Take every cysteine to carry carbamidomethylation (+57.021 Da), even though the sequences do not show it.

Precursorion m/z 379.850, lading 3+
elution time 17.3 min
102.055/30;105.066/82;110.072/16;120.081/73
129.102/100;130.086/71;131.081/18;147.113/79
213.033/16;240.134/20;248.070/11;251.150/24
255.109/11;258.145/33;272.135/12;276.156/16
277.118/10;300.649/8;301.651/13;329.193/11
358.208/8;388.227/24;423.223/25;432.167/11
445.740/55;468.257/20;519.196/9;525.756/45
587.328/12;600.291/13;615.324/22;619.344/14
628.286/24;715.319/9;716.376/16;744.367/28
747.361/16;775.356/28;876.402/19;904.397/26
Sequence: SCDRPVFEK
Conf.: very high, 99%
Other candidates: none close
Modifications: only the fixed ones | Intensity explained: 60% | Cleavages seen: 7 of 8 | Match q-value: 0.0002 | Precursor neutral mass: 1136.528 Da | Stretches of unproven order: P5-V6
Ions assigned:
immonium E 102.06
immonium F 120.08
y1-18 129.10
y1-17 130.09
y1 147.11
b2 248.07
y2-18 258.15
int(DR) 272.14
y2 276.16
int(FE) 277.12
y6^2+ 388.23
y3 423.22
int(CDR) 432.17
y7^2+ 445.74
int(DRPV) 468.26
b4 519.20
y8^2+ 525.76
y5 619.34
b6 715.32

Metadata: The digesting enzyme was trypsin. What were the spectra measured on? Q Exactive HF-X.